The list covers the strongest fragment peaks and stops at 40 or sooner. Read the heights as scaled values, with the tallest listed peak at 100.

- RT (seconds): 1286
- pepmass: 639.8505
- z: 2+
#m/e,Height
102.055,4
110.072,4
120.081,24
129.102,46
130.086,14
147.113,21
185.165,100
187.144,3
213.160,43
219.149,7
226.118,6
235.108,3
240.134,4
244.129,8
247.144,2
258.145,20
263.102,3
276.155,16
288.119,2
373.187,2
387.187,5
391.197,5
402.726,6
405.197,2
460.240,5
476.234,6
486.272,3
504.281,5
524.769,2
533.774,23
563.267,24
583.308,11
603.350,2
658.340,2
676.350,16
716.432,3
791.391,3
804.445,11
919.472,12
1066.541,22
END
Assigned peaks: {"a2": 185.165, "y1-H2O": 129.102, "b2": 213.160, "imm F": 120.081, "y5": 563.267, "y9++": 533.774, "y9": 1066.541, "y1": 147.113, "y2-H2O": 258.145, "y2": 276.155, "y6": 676.350, "y1-NH3": 130.086, "y8": 919.472, "y10++": 583.308, "y7": 804.445, "internal-DK": 244.129, "internal-VF-CO": 219.149, "y4": 476.234, "y7++": 402.726, "internal-FDK": 391.197, "internal-FDKI": 504.281, "y8++": 460.240, "y3-H2O": 387.187, "imm E": 102.055, "internal-FD": 263.102, "internal-FD-CO": 235.108, "b6": 716.432, "y9-H2O++": 524.769, "b5": 603.350, "y6-H2O": 658.340, "internal-VF": 247.144, "y3": 405.197, "internal-SAE": 288.119}
Matches: {"IVFDKISAEEK": "high"}
Calculated monoisotopic mass: 1277.6867 Da
Mass error: -0.2 ppm
Matched intensity: 95%
Bond coverage: 10 of 10
Protein match: Methyl-accepting chemotaxis protein (VSAL_II0170, B6EQF2)
Protein positions: 162-172
Species: Aliivibrio salmonicida
Precursor neutral mass: 1277.686 Da
Order taken from the database: none

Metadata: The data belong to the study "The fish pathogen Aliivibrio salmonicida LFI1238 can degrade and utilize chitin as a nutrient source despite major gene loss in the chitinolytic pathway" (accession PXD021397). Derived from Aliivibrio salmonicida LFI1238. The sample: strain: LFI1238; medium: minimal medium with 1% beta-chitin as sole carbon source; time: mid-exponential phase. Enzyme: trypsin. Instrument used: Q Exactive. Fragmentation used: HCD.